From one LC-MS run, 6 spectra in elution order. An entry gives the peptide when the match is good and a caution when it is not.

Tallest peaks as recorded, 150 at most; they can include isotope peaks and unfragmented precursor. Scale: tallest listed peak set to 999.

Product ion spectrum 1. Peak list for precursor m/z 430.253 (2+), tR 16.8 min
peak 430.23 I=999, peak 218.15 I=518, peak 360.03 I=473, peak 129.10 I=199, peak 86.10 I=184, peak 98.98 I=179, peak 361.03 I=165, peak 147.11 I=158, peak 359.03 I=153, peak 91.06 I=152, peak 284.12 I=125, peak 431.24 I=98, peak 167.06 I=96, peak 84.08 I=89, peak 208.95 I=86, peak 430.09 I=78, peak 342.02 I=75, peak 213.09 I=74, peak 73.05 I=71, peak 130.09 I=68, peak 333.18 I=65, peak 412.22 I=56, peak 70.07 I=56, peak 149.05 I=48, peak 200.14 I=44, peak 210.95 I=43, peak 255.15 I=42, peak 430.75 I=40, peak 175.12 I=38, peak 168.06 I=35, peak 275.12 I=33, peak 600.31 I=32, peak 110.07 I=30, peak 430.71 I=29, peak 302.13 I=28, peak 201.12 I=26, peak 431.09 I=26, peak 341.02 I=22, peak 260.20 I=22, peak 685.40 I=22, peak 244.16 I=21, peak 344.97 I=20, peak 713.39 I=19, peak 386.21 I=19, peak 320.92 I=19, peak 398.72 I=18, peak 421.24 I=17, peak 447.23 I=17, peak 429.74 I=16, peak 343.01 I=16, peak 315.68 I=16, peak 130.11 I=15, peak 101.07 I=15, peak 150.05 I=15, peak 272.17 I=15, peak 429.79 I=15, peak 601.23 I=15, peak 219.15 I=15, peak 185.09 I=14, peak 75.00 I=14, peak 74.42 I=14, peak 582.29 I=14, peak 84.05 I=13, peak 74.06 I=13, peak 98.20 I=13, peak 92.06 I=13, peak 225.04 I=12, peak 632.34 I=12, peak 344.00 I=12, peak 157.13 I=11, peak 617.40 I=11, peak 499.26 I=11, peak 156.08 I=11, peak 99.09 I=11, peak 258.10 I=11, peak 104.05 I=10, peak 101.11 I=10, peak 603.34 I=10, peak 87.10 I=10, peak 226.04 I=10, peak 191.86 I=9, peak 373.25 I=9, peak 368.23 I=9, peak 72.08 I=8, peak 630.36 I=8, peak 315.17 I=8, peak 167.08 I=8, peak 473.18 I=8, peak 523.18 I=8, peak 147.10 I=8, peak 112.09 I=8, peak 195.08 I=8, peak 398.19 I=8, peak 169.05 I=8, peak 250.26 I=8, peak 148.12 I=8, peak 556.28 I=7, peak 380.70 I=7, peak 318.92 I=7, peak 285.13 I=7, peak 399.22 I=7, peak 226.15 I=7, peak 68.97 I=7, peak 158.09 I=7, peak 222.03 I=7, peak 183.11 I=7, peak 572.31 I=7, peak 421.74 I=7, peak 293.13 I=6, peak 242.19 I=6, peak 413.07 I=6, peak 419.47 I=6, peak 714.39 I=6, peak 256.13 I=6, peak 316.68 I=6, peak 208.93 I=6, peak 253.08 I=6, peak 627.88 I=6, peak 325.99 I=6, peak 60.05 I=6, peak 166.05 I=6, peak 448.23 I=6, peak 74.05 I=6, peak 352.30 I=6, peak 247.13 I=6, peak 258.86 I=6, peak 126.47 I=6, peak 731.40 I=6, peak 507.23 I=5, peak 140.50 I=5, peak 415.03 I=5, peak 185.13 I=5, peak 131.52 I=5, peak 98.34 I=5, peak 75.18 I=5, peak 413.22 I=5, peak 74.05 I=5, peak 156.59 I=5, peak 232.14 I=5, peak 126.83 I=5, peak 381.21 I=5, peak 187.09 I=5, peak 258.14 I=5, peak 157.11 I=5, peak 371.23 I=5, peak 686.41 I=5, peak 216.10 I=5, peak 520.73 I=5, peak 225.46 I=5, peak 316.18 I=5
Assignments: -
Rank 1: no reliable match

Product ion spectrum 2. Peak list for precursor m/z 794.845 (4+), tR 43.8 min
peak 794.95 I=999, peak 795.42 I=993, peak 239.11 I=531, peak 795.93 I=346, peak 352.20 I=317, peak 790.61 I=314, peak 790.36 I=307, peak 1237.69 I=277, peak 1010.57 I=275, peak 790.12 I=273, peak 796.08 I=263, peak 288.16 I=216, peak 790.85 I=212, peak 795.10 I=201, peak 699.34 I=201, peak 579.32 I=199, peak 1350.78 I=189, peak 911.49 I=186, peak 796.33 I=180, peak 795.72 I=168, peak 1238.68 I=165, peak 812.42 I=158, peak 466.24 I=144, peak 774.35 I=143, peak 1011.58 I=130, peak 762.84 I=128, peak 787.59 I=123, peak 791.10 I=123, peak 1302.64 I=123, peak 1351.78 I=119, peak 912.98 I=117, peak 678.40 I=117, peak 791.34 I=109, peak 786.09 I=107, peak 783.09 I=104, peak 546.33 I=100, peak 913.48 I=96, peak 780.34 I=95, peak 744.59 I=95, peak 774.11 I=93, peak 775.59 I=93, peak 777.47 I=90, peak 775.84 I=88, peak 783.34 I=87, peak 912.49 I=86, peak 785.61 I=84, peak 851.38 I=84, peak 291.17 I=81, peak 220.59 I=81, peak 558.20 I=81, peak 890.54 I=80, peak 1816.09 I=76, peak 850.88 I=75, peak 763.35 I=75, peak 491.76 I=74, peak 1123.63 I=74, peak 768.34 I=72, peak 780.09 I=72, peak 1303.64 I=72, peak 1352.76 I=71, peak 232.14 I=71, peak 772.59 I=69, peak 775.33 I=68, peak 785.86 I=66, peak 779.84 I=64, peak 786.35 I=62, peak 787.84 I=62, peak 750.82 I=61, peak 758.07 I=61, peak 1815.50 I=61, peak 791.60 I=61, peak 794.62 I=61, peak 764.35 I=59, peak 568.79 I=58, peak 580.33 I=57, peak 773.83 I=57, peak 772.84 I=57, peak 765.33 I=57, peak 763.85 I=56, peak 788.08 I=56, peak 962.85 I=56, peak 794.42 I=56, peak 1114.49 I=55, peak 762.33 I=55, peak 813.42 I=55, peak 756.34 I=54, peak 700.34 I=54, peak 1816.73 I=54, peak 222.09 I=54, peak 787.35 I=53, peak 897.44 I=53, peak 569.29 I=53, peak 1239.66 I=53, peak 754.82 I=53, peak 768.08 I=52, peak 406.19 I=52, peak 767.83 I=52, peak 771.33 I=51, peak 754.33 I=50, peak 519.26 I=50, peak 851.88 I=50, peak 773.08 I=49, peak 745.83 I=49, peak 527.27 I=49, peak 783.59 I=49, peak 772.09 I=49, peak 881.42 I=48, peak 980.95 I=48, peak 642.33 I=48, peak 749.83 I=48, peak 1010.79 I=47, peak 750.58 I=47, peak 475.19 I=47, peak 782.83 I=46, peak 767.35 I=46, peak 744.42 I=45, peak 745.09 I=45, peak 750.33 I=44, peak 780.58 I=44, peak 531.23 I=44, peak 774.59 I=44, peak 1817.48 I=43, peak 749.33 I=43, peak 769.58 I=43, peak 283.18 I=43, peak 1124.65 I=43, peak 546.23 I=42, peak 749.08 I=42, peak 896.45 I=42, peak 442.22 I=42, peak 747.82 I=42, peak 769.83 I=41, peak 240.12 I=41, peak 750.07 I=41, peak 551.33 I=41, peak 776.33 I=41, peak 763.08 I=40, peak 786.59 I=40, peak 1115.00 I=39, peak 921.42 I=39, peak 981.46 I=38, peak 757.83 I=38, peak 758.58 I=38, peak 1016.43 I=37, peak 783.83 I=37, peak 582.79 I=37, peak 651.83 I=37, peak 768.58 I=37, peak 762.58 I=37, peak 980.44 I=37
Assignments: -
Rank 1: no reliable match

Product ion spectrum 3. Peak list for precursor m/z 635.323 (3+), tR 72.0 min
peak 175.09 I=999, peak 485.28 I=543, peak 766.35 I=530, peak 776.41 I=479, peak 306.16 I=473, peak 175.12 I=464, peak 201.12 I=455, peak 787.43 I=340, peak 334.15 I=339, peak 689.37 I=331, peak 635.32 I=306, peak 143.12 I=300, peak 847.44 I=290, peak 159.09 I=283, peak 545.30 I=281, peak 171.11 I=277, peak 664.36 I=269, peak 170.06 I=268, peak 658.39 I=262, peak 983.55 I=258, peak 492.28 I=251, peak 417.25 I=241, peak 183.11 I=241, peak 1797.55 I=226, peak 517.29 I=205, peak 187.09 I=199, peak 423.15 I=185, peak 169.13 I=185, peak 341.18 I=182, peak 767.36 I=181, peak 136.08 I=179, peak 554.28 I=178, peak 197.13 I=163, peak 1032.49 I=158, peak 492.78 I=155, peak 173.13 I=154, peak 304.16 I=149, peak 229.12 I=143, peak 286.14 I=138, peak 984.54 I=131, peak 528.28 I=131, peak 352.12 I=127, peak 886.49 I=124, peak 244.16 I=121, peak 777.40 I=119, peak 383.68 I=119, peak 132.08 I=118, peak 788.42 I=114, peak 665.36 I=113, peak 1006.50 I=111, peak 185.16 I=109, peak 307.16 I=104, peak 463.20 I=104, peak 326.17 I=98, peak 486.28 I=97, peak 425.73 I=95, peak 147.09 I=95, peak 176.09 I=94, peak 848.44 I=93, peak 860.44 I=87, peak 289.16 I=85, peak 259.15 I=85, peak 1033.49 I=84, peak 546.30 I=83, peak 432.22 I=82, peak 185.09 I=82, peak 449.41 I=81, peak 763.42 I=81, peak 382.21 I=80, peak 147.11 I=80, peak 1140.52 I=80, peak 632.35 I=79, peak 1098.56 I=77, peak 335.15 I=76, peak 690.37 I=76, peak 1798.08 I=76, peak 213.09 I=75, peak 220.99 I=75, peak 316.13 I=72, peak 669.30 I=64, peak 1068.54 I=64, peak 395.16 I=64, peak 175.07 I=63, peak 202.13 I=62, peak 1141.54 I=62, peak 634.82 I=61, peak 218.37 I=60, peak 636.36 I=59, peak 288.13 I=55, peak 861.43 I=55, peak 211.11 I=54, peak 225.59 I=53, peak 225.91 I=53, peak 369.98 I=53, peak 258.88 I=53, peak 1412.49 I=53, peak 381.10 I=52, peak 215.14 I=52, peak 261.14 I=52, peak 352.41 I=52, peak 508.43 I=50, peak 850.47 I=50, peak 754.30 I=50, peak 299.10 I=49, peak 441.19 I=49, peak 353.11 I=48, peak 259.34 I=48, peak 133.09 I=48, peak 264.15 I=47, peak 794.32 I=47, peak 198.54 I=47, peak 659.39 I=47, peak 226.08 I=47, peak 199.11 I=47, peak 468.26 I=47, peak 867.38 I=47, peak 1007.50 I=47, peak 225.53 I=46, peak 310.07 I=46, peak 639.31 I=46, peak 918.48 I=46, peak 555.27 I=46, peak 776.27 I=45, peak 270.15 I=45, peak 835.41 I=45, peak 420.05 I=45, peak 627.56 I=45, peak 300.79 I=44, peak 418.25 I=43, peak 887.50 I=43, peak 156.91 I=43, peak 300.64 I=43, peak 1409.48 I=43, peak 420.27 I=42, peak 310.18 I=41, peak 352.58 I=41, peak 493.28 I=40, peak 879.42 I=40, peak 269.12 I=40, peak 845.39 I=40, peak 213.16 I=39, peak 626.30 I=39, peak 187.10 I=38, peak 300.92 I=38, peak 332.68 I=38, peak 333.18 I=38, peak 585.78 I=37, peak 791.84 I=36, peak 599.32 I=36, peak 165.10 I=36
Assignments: -
Rank 1: no confident match

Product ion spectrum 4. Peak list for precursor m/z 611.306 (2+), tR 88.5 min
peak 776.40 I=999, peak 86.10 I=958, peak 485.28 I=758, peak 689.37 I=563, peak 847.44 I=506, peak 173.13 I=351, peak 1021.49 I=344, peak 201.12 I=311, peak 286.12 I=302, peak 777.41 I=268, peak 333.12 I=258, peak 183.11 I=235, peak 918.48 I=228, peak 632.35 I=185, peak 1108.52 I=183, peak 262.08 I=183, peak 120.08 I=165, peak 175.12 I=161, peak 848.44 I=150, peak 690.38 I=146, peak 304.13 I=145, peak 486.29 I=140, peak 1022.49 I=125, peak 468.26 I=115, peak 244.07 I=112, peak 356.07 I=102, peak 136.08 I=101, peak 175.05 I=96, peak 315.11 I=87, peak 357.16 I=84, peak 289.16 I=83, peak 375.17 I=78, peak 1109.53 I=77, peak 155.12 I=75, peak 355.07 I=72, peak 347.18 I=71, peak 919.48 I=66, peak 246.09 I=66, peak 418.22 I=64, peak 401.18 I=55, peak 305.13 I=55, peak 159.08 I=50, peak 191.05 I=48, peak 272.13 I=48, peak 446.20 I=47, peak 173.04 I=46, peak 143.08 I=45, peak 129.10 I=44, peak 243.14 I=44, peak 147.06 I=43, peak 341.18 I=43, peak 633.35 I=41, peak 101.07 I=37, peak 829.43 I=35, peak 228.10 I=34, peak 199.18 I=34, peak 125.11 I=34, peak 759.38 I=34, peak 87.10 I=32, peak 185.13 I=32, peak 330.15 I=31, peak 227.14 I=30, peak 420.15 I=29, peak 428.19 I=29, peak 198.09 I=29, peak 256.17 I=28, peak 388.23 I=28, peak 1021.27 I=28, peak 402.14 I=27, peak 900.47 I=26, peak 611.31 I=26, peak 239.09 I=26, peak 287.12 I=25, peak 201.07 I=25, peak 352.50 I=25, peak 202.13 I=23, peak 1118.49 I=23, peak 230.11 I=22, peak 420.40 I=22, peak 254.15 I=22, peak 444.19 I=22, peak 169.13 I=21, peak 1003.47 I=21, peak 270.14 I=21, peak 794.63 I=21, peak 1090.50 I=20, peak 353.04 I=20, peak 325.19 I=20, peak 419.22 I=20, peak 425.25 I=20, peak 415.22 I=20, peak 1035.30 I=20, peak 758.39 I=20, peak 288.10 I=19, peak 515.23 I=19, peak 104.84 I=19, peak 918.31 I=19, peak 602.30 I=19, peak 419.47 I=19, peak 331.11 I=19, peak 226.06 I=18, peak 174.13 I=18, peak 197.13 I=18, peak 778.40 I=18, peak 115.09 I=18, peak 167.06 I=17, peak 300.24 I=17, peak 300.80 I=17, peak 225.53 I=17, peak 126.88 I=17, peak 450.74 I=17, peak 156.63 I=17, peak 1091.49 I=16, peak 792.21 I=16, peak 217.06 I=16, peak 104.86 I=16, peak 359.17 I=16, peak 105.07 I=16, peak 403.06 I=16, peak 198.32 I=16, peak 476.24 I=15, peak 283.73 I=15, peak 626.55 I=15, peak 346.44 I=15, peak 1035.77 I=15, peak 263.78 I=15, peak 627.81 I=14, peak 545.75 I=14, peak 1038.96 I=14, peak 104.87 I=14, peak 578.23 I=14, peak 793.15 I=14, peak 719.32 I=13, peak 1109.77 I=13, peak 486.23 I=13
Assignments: -
Rank 1: no peptide assigned

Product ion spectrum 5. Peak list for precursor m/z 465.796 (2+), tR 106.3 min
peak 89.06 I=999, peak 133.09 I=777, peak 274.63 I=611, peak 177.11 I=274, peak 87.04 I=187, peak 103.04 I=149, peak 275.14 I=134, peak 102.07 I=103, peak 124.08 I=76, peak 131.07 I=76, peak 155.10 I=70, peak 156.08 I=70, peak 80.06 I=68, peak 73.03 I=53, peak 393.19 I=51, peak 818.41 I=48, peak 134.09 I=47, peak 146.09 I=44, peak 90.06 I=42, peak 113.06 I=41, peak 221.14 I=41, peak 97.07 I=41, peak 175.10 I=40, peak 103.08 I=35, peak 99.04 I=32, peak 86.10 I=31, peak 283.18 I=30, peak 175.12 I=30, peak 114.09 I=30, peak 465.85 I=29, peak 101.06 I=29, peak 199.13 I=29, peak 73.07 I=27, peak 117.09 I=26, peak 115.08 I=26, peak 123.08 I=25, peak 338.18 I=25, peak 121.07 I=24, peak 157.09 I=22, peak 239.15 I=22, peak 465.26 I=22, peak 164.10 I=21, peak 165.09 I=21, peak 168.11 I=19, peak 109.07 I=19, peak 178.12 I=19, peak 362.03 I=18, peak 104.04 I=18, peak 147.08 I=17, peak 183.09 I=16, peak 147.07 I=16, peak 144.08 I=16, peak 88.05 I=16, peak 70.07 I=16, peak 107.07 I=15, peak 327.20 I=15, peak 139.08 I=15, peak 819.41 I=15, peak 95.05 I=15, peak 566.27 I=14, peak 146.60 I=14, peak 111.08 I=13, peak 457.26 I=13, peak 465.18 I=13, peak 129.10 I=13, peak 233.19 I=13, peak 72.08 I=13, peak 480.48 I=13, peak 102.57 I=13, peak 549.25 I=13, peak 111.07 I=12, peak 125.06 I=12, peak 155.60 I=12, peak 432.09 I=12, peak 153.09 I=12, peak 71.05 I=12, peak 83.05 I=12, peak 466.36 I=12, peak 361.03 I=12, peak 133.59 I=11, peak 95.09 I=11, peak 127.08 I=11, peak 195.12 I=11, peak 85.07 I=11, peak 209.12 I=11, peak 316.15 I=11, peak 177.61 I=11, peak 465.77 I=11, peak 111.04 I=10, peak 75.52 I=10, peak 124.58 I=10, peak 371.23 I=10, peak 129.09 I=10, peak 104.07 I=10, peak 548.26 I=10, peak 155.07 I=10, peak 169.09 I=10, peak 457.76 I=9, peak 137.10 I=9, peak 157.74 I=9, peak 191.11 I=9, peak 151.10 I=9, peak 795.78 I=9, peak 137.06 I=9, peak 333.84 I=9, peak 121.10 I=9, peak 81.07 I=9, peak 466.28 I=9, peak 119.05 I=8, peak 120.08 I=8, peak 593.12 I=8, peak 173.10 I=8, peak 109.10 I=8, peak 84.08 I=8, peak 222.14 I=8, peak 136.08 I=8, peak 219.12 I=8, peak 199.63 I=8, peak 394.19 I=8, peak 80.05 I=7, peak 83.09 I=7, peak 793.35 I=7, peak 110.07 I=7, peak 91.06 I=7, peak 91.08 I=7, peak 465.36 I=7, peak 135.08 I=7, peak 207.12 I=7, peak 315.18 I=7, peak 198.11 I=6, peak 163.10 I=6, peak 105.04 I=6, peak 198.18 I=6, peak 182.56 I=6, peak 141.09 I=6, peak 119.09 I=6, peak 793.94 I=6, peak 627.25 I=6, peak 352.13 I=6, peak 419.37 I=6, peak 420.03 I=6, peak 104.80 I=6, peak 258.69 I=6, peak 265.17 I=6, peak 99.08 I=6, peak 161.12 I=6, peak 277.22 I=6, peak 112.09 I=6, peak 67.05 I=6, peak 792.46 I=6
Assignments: -
Rank 1: no reliable match

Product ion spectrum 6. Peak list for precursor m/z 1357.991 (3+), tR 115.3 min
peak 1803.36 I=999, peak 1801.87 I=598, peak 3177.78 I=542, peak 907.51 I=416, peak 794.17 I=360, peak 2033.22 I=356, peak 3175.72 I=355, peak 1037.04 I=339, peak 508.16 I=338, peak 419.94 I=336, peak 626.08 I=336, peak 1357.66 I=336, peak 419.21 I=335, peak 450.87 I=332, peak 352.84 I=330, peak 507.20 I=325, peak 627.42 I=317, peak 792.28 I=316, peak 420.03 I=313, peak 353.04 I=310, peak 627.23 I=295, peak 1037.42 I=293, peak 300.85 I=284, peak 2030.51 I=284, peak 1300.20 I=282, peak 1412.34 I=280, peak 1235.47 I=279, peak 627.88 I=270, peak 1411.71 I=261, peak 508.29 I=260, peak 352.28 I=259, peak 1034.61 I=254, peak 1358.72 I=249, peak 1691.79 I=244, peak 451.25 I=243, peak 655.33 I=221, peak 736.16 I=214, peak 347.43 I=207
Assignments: -
Rank 1: not identified

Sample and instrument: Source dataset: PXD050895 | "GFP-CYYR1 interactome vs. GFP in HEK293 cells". Organism(s): Homo sapiens. Sample conditions: strain: HEK293; material: cell lysate; extract: GFP-Trap affinity pull-down. Digest: trypsin. MS instrument: Q Exactive HF-X | fragmentation: HCD.